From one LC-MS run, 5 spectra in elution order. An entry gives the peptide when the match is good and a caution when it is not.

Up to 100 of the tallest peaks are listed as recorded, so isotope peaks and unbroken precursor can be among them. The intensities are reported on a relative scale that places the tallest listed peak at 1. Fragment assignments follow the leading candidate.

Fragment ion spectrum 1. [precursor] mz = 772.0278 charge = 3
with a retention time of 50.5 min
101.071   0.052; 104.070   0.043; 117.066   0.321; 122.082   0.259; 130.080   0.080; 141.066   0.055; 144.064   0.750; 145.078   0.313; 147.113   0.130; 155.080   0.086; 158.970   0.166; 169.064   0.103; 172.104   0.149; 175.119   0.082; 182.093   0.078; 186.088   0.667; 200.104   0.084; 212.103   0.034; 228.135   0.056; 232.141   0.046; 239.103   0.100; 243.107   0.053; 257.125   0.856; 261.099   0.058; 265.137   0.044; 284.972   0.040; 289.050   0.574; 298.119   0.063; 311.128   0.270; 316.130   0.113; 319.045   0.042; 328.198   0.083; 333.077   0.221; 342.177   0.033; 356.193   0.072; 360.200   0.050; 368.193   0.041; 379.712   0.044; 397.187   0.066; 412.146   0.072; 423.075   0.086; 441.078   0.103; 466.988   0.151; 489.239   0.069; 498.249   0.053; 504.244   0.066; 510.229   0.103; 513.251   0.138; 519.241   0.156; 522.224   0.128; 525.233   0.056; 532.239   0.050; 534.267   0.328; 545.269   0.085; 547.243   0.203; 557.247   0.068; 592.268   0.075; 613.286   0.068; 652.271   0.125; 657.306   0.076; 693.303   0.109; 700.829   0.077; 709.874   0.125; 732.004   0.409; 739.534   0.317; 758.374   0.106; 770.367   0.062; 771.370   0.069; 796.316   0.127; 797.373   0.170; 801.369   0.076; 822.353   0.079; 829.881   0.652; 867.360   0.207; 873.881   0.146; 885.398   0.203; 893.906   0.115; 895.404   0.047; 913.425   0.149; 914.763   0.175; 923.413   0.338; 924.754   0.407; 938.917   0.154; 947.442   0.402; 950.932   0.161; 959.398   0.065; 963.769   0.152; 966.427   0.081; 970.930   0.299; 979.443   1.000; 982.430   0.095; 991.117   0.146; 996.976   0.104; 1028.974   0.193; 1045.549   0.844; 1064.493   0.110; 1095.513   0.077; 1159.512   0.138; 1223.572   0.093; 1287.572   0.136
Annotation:
- y1+, 175.119
- y2+, 232.141
- y3+, 360.200
- y4+, 489.239
- y6+, 693.303
- y8+, 959.398
- y10+, 1159.512
- y11+, 1287.572
- y12++, 700.829
- y14++, 801.369
- y15++, 829.881
- y16++, 893.906
- y17++, 950.932
- y18++, 979.443
- y19++, 1028.974
- y20++, 1064.493
- b2+, 186.088
- b3+, 257.125
- b4+, 356.193
- b10+, 913.425
- y9-CH4SO+, 982.430
- y10-CH4SO+, 1095.513
- y11-CH4SO+, 1223.572
- y16-NH3++, 885.398
- y18-CH4SO++, 947.442
- y18-NH3++, 970.930
- y19-CH4SO++, 996.976
- b2-NH3+, 169.064
- b6-NH3+, 510.229
- b10-H2O+, 895.404
- a4+, 328.198
- internal AVG, 228.135
- internal NAVG, 342.177
- Imm-Q, 101.071
Assignment: ANAVGNQGSNIQLSHEM[+15.9949]GEQGR at M+1 0.99

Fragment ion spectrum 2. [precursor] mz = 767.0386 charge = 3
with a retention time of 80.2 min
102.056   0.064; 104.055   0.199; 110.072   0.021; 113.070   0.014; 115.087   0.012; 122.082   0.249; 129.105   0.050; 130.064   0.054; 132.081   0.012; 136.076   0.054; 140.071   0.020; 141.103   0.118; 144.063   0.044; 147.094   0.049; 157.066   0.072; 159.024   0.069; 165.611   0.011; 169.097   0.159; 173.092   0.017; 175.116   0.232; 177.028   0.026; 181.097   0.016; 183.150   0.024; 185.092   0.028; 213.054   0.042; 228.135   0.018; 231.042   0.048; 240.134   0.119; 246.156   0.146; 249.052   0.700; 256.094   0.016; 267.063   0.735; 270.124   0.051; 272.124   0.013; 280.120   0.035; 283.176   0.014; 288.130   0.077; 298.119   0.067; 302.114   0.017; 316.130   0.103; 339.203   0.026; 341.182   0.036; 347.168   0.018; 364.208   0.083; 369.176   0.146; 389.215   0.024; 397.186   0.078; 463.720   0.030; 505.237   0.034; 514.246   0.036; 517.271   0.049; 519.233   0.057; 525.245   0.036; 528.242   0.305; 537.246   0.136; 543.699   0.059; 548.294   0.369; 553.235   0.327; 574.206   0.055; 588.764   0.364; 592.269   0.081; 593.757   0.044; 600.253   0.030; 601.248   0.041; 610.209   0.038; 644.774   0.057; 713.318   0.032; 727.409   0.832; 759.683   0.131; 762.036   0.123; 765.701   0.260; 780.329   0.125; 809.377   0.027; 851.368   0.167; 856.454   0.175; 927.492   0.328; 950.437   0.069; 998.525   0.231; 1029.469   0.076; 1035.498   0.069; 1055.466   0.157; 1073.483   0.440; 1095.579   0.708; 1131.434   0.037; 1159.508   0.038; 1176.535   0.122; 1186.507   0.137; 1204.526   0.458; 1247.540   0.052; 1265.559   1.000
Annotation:
- y3+, 389.215
- y4+, 517.271
- y6+, 727.409
- y6++, 364.208
- y7+, 856.454
- y8+, 927.492
- y9+, 998.525
- y10+, 1095.579
- y10++, 548.294
- y19++, 1035.498
- b10+, 1073.483
- b10++, 537.246
- b11+, 1204.526
- b9-H2O++, 463.720
- b10-H2O+, 1055.466
- b10-H2O++, 528.242
- b11-H2O+, 1186.507
- b11-H2O++, 593.757
- b14-H2O++, 713.318
- a11+, 1176.535
- internal PA-CO, 141.103
- internal PA, 169.097
- internal TA, 173.092
- internal QV, 228.135
- internal PAA, 240.134
- internal VDG, 272.124
- internal PLQ, 339.203
- internal PAAQ[+0.9840], 369.176
- Imm-E, 102.056
Assignment: QTAERVDGSEMPAAQ[+0.9840]PLQVDR 0.99

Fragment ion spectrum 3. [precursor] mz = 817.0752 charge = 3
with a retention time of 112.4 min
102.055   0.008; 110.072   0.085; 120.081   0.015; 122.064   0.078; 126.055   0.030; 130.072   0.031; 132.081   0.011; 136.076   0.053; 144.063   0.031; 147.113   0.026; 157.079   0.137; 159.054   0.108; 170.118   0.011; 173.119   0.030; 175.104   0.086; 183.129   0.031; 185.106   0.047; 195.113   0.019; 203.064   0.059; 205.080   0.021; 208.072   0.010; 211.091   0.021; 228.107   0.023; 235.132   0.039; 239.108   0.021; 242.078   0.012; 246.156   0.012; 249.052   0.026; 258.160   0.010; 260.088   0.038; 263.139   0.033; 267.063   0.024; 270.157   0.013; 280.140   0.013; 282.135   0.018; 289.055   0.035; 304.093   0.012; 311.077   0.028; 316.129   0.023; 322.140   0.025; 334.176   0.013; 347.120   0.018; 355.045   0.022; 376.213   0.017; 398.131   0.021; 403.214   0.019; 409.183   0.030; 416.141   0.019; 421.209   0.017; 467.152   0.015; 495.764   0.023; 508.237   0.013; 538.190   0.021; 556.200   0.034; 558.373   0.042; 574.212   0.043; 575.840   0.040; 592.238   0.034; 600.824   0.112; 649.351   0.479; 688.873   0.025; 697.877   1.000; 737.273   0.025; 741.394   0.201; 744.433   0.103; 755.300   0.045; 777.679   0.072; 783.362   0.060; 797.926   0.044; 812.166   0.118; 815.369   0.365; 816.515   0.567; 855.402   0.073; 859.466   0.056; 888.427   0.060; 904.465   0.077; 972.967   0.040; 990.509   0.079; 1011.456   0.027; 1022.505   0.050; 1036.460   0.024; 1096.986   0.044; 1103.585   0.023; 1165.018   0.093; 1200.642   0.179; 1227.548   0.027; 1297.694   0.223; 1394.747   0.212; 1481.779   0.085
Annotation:
- y5+, 558.373
- y7+, 744.433
- y8+, 859.466
- y9+, 990.509
- y10+, 1103.585
- y11+, 1200.642
- y11++, 600.824
- y12+, 1297.694
- y12++, 649.351
- y13+, 1394.747
- y13++, 697.877
- y14+, 1481.779
- y14++, 741.394
- b2+, 203.064
- b3+, 260.088
- b4+, 347.120
- y13-H2O++, 688.873
- b3-H2O+, 242.078
- b5-H2O+, 416.141
- b7-H2O+, 574.212
- b8-H2O+, 737.273
- b11-H2O+, 1036.460
- internal PP, 195.113
- internal YV, 263.139
- internal SAY, 322.140
- internal AYV, 334.176
- internal SAYV, 421.209
- Imm-E, 102.055
- Imm-Y, 136.076
Assignment: SDGSSSAYVISPPPIMDGEGVVKR at M+1 0.99

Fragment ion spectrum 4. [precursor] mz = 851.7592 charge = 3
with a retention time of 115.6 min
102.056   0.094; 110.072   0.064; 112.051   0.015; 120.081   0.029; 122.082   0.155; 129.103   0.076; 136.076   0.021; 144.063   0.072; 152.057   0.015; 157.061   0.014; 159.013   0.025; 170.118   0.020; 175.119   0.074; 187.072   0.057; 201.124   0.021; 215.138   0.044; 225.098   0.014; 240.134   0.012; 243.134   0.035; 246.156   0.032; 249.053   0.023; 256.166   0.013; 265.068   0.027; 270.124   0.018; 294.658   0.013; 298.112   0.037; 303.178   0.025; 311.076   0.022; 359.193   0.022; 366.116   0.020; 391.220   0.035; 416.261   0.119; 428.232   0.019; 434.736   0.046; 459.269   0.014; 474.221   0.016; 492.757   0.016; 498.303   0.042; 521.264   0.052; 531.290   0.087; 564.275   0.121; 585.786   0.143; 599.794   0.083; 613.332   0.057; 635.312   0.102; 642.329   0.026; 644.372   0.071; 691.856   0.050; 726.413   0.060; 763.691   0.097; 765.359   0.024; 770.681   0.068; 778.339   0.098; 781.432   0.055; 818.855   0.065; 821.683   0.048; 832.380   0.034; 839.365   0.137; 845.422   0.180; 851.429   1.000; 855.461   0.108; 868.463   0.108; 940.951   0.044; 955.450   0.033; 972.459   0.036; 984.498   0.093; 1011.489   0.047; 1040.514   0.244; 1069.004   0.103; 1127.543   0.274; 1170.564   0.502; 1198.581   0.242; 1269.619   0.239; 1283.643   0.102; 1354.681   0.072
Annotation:
- y1+, 175.119
- y2+, 303.178
- y3+, 416.261
- y4+, 531.290
- y5+, 644.372
- y6+, 781.432
- y6++, 391.220
- y7+, 868.463
- y7++, 434.736
- y9+, 1040.514
- y10+, 1127.543
- y10++, 564.275
- y11+, 1198.581
- y11++, 599.794
- y12+, 1269.619
- y12++, 635.312
- y13++, 691.856
- b4+, 498.303
- b5+, 613.332
- b6+, 726.413
- b7+, 855.461
- b7++, 428.232
- b8+, 984.498
- b8++, 492.757
- b9++, 521.264
- b10+, 1170.564
- b10++, 585.786
- b11+, 1283.643
- b11++, 642.329
- b12+, 1354.681
- b19++, 1011.489
- b20++, 1069.004
- prec-H2O+++, 845.422
- prec+++, 851.429
- internal EG, 187.072
- internal LE-CO, 215.138
- internal SH, 225.098
- internal LE, 243.134
- internal IAA, 256.166
- Imm-E, 102.056
- Imm-H, 110.072
Assignment: RLLDDLEEGEIAASGDSHIDLQR at M+1 0.99

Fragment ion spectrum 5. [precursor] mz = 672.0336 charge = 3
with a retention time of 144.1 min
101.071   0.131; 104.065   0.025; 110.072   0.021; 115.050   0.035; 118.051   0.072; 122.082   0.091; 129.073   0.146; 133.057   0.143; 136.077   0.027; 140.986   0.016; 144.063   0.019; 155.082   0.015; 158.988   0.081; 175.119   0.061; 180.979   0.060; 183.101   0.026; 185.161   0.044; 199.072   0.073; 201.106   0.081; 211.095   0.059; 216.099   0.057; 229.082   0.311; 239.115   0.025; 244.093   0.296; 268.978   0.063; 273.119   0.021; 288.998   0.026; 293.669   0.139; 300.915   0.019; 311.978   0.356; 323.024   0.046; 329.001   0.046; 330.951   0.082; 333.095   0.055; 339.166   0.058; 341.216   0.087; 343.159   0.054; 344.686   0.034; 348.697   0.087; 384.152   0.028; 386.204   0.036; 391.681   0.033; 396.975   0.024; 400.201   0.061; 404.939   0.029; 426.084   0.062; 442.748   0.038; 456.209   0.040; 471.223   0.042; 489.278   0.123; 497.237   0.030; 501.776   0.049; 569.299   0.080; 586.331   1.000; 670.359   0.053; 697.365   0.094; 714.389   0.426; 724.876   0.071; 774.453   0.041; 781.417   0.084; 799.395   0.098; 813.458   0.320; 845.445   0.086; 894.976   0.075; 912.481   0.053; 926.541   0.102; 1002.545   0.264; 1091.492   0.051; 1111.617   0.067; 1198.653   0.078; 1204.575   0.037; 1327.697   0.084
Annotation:
- y6+, 774.453
- y8+, 1002.545
- y8++, 501.776
- b7+, 799.395
- b7++, 400.201
- b8+, 912.481
- Imm-Q, 101.071
Assignment: IDKEGQQIVPMLTNLWK at M+1 0.40; alternatively something else 0.60

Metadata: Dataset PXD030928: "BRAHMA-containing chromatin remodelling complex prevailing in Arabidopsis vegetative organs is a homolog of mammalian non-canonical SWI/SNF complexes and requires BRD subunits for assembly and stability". Organism: Arabidopsis thaliana. The study uses GFP-trap immunoprecipitation followed by mass spectrometry to define the subunit composition of Arabidopsis SWI/SNF complexes built around the BRM ATPase. Baits include BRM-GFP, BRD1-GFP, BDH2-GFP and SWP73B-YFP, and BRM-GFP pull-downs are repeated in brd double and triple mutant backgrounds, with and without proteasome inhibition by MG132. Sample conditions: strain: Col-0; extract: GFP-Trap immunoprecipitate, on-bead tryptic digest. The protease used was trypsin. Instrument | Orbitrap Exploris 480.